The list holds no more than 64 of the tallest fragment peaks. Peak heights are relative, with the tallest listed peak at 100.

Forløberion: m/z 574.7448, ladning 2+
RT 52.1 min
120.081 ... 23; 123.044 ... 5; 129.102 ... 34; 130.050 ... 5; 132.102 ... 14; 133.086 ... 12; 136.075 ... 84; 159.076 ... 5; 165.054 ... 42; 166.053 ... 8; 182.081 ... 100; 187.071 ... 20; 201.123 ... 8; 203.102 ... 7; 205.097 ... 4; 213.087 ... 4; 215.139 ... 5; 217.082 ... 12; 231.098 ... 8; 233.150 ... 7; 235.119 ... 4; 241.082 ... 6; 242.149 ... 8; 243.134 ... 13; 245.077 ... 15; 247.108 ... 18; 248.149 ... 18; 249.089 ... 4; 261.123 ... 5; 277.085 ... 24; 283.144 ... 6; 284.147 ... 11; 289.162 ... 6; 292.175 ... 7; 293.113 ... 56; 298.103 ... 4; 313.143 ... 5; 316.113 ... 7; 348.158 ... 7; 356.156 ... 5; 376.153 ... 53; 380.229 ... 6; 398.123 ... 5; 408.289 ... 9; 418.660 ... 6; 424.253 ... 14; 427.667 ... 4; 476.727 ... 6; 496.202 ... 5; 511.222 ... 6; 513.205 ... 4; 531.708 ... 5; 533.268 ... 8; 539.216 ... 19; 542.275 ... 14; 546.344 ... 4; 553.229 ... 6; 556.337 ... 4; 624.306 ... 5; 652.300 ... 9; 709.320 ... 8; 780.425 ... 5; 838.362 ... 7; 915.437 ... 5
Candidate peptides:
#1 M(ox)EVYLGEEY, secure
Elemental formula: C51H73N9O19S; Calculated monoisotopic mass: 1147.4743 Da; Explained intensity: 49%; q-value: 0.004; Source protein: ATPase PAAT (PAAT, Q9H8K7); Position in protein: 99-107; Observed mass: 1147.475 Da; Stretches of unproven order: M1-E2
Identified fragments: Y immonium = 136.075; internal GE-CO = 159.076; y1 = 182.081; internal GE = 187.071; b2-CH4SO = 213.087; a2 = 249.089; b2 = 277.085; y2-H2O = 293.113; internal GEE-H2O = 298.103; internal GEE = 316.113; a3 = 348.158; b3 = 376.153; a4 = 511.222; b4 = 539.216; a5 = 624.306; b5 = 652.300; b6 = 709.320; b7 = 838.362

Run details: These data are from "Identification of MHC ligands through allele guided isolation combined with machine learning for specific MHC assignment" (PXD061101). Sample organism: Homo sapiens. Recorded for this sample: strain: LP-1; material: cell line MHC class I immunopeptides; extract: sequential acetonitrile elution (mix). Digestion enzyme: none used. Precursors were fragmented using HCD; instrument: Q Exactive.